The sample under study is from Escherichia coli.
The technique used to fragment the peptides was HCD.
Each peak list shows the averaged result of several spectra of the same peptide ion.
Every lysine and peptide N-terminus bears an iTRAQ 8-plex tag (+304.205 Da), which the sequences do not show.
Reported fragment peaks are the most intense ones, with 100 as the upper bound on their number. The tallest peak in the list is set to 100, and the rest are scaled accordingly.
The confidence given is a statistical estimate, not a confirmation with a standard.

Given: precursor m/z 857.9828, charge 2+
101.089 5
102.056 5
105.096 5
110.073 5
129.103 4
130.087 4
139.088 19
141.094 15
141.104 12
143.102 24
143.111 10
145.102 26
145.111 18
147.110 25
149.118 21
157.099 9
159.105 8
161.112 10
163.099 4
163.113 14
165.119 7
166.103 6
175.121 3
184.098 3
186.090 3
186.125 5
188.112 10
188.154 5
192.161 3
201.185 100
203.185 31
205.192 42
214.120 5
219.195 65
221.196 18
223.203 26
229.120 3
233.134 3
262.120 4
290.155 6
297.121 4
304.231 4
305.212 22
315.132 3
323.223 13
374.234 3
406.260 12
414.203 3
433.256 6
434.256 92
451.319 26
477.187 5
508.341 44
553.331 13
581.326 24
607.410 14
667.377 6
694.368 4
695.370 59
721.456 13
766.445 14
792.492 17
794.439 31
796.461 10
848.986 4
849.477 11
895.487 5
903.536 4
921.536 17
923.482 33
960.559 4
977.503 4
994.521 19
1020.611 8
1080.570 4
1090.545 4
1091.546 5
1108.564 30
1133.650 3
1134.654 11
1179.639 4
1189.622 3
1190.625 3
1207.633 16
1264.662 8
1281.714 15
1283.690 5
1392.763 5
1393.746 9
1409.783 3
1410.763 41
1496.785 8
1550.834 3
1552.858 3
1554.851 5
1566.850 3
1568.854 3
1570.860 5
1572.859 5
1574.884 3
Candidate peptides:
1. EFNVEANVGK (99%)
Modified residues: only the fixed ones; Elemental formula: C62[13C]14H123N19[15N]2O23; Backbone bonds with an ion: 9 of 9; Protein match: Elongation factor G (fusA, P0A6M8); Residues: 476-485
Ions assigned:
m/z 102.056: imm. E
m/z 129.103: VG-CO internal
m/z 157.099: VG internal
m/z 186.090: AN internal
m/z 186.125: NV-CO internal
m/z 214.120: NV internal
m/z 229.120: VE internal
m/z 262.120: FN internal
m/z 297.121: EAN-H2O internal
m/z 305.212: cleaved tag
m/z 315.132: EAN internal
m/z 406.260: a1
m/z 414.203: NVEA internal
m/z 434.256: b1
m/z 451.319: y1
m/z 508.341: y2
m/z 553.331: a2
m/z 581.326: b2
m/z 607.410: y3
m/z 667.377: a3
m/z 695.370: b3
m/z 721.456: y4
m/z 766.445: a4
m/z 792.492: y5
m/z 794.439: b4
m/z 848.986: precursor-H2O(2+)
m/z 849.477: precursor-NH3(2+)
m/z 895.487: a5
m/z 921.536: y6
m/z 923.482: b5
m/z 994.521: b6
m/z 1020.611: y7
m/z 1080.570: a7
m/z 1090.545: b7-H2O
m/z 1091.546: b7-NH3
m/z 1108.564: b7
m/z 1134.654: y8
m/z 1179.639: a8
m/z 1189.622: b8-H2O
m/z 1190.625: b8-H2O iso1
m/z 1207.633: b8
m/z 1264.662: b9
m/z 1281.714: y9